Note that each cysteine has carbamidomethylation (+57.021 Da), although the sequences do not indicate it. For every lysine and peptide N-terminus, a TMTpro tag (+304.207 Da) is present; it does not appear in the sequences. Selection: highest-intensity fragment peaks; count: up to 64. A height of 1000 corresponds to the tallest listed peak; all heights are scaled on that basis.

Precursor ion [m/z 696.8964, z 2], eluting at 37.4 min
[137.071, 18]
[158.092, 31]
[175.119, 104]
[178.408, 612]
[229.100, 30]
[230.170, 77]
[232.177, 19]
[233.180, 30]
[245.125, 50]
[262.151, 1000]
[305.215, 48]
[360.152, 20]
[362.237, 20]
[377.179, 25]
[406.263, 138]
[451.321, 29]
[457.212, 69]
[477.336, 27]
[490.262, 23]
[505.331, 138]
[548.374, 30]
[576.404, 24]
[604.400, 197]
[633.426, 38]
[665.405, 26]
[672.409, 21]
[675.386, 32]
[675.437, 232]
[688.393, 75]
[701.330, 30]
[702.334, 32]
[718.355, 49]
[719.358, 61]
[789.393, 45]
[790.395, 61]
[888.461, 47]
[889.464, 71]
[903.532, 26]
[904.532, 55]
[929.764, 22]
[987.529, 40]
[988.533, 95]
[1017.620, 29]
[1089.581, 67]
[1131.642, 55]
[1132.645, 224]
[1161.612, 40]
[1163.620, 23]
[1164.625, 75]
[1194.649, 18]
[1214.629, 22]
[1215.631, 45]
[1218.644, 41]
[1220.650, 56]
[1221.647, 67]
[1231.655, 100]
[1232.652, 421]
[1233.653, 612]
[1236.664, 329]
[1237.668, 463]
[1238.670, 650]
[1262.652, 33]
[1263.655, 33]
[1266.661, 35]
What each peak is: {"175.119": "y1", "262.151": "y2", "377.179": "y3", "490.262": "y4", "718.355": "y6", "789.393": "y7", "888.461": "y8", "987.529": "y9", "406.263": "b1", "505.331": "b2", "604.400": "b3", "675.437": "b4", "903.532": "b6", "1131.642": "b8", "158.092": "y1-17", "245.125": "y2-17", "360.152": "y3-17", "701.330": "y6-17", "477.336": "a2", "576.404": "a3", "457.212": "PMLD internal", "305.215": "whole tag"}
Putative IDs:
  TVVAPMLDSR (0.99)
Modifications: only the fixed ones
Explained intensity: 33%
Bond coverage: 8 of 9
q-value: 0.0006
Source protein: Procollagen galactosyltransferase 1 (COLGALT1, Q8NBJ5)
Taxon: Homo sapiens
Neutral mass: 1391.778 Da
Order taken from the database: P5-M6

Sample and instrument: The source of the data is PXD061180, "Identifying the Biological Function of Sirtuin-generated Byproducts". The material is from Homo sapiens. Sample conditions: strain: HCT116; material: cell lysate; extract: soluble fraction after 48-58 °C heat gradient; multiplexed treatments: water control, O-acetyl-ADP-ribose, ADP-ribose, nicotinamide, NAD, AMP (1 mM each). The protein sample was treated with trypsin for digestion. For these measurements the instrument was Orbitrap Fusion Lumos and fragmentation was done by HCD.